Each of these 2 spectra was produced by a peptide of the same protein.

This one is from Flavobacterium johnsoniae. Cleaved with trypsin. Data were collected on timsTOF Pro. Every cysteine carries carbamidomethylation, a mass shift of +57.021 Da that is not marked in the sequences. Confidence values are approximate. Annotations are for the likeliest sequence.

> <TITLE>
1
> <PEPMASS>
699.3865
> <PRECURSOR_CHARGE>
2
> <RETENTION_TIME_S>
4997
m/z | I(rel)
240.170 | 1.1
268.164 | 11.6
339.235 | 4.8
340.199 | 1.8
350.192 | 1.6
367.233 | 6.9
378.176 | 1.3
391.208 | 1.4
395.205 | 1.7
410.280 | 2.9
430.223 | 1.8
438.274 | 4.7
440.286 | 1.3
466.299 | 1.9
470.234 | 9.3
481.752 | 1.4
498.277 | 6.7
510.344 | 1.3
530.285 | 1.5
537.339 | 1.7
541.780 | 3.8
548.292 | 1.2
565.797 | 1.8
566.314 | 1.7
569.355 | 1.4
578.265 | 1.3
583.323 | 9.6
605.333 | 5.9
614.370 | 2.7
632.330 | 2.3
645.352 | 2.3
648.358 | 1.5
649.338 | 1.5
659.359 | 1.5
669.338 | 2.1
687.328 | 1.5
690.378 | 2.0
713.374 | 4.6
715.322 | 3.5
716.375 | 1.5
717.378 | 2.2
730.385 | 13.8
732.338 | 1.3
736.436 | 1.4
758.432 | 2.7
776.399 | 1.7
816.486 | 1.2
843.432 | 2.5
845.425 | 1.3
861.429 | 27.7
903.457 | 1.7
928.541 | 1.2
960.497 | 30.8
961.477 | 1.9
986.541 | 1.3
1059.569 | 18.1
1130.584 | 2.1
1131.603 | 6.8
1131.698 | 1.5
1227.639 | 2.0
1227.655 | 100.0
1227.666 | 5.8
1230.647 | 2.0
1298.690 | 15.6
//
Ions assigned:
470.234,y4
583.323,y5
730.385,y6
861.429,y7
960.497,y8
1059.569,y9
530.285,y9++
1130.584,y10
565.797,y10++
1227.655,y11
1298.690,y12
268.164,b3
438.274,b5
537.339,b6
928.541,b9
395.205,y3-H2O
843.432,y7-H2O
605.333,y11-H2O++
240.170,a3
690.378,precursor-H2O++
367.233,int(PAVV)
498.277,int(PAVVM)
Matches:
- VAPAVVMFLGEHK (confidence 0.99)

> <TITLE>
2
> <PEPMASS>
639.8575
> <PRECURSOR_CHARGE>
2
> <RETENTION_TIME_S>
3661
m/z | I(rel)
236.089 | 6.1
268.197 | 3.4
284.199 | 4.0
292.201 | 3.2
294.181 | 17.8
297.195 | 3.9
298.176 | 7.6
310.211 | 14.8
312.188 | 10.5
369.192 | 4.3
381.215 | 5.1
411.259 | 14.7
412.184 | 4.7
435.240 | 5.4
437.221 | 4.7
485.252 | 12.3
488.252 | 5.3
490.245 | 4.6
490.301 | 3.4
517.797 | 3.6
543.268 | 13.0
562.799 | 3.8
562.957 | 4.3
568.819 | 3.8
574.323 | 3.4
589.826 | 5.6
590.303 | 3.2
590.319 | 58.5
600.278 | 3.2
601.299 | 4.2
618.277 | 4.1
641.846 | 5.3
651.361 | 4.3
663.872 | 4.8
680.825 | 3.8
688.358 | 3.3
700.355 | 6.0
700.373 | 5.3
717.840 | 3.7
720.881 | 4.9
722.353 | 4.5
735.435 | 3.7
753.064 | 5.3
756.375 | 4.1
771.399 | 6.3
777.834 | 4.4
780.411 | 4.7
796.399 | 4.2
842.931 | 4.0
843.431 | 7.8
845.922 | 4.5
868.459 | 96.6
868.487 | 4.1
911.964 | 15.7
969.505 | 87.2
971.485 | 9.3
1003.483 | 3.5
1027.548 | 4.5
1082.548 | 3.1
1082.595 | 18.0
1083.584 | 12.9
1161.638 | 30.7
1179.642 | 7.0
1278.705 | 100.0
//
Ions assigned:
294.181,y2
381.215,y3
700.373,y6
771.399,y7
868.459,y8
969.505,y9
485.252,y9++
1082.595,y10
1179.642,y11
590.319,y11++
310.211,b3
411.259,b4
735.435,b8
1161.638,y11-H2O
292.201,b3-H2O
490.301,b5-H2O
1278.705,precursor
488.252,int(PAGVY)
Matches:
- VPITPAGVYSFK (confidence 0.99)

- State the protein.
  Outer membrane protein beta-barrel domain-containing protein (Fjoh_1311, A5FKD0).

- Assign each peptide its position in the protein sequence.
  VPITPAGVYSFK (116-127), VAPAVVMFLGEHK (137-149).

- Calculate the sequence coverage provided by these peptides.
  25/308 residues (8%).